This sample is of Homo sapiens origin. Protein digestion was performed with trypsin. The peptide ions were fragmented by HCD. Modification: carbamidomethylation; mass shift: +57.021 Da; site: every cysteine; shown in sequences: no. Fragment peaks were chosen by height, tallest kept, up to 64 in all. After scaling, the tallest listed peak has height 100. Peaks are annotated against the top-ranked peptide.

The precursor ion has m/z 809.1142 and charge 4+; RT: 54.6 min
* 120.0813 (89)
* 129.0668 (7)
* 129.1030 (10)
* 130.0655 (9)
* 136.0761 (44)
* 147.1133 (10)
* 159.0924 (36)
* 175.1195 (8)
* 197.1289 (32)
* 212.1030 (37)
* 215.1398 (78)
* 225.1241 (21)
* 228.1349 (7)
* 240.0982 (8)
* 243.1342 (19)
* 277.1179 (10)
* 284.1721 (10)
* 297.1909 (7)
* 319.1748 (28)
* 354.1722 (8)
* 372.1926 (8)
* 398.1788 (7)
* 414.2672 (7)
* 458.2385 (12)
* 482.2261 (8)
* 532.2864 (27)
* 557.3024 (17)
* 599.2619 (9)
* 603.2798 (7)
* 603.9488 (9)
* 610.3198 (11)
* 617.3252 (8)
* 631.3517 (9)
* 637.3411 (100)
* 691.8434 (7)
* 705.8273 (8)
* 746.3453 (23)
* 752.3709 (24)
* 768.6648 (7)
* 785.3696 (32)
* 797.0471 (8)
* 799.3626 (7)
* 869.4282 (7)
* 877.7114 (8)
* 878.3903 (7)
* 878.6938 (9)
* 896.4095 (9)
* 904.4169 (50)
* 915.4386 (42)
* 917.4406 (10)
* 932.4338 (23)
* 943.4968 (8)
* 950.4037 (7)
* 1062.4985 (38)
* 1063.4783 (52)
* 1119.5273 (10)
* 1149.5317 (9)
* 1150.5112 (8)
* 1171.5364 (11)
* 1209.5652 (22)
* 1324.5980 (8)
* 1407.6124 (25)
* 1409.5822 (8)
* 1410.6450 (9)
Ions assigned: {"y1": 147.1133, "y2": 284.1721, "y5": 637.3411, "y5(2+)": 319.1748, "y6": 752.3709, "y7": 915.4386, "y8": 1062.4985, "y9": 1209.5652, "y11": 1410.6450, "y11(2+)": 705.8273, "y14(2+)": 904.4169, "y14(3+)": 603.2798, "b2": 243.1342, "y1-H2O": 129.1030, "b2-H2O": 225.1241, "b3-H2O": 372.1926, "b6-H2O": 785.3696, "b7-H2O": 932.4338, "b8-H2O": 1063.4783, "b11-H2O": 1407.6124, "b18-H2O(2+)": 1150.5112, "a2": 215.1398, "int PN": 212.1030, "int FE": 277.1179, "int PNWSN": 599.2619, "Imm-F": 120.0813, "Imm-Y": 136.0761, "Imm-W": 159.0924}
Call: ELFEFHFMQTDPNWSNFFYDPQQHK via the M+1 peak
Confidence in the match: 0.90
Modified residues: none; Elemental formula: C152H198N36O42S; Calculated mass: 3231.4185 Da; Share of listed intensity explained: 70%; Bonds covered: 10 of 24; From protein: Atypical kinase COQ8A, mitochondrial (COQ8A, Q8NI60); Residues: 478-502; Species: Homo sapiens; Precursor neutral mass: 3232.428 Da (M+1 peak); Residues whose order the peaks leave open: E1-L2, F3-D11, P12-W14, S15-N16, P21-Q23